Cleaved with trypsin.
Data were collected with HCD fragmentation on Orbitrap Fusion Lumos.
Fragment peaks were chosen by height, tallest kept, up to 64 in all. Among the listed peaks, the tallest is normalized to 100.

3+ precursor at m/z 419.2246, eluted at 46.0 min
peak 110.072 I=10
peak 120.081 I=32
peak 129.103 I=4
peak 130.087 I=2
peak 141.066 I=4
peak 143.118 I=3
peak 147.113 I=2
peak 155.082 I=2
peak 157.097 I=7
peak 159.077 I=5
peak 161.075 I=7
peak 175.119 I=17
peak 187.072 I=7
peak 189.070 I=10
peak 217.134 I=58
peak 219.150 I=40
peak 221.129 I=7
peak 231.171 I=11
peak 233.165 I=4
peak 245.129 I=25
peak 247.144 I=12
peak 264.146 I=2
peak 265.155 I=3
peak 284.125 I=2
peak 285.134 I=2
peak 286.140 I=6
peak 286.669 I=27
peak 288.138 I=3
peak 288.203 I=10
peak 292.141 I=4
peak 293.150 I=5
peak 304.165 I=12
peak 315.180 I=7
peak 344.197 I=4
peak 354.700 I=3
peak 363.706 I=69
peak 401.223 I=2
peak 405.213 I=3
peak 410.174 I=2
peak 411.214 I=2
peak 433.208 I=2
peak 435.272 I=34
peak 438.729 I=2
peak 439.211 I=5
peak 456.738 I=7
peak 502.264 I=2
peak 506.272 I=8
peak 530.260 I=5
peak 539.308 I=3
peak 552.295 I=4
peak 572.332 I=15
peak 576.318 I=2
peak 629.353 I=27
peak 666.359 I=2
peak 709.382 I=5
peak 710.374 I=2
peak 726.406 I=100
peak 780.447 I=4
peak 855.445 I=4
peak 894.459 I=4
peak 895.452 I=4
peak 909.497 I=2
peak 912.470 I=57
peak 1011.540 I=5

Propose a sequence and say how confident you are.
PFVGEPGHFIR (firm, 99%)

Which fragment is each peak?
110.072 [H immonium], 120.081 [F immonium], 129.103 [internal-VG-CO], 155.082 [internal-PG], 157.097 [internal-VG], 159.077 [internal-GE-CO], 175.119 [y1], 187.072 [internal-GE], 217.134 [a2], 219.150 [internal-FV-CO], 245.129 [b2], 247.144 [internal-FV], 284.125 [internal-GEP], 285.134 [internal-HF], 286.140 [internal-VGE], 286.669 [y4++], 288.203 [y2], 292.141 [internal-PGH], 304.165 [internal-FVG], 315.180 [y5++], 344.197 [b3], 363.706 [y6++], 401.223 [b4], 433.208 [internal-FVGE], 435.272 [y3], 439.211 [internal-PGHF], 456.738 [y8++], 502.264 [a5], 506.272 [y9++], 530.260 [b5], 552.295 [internal-PGHFI], 572.332 [y4], 629.353 [y5], 709.382 [y6-NH3], 726.406 [y6], 855.445 [y7], 894.459 [y8-H2O], 895.452 [y8-NH3], 912.470 [y8], 1011.540 [y9]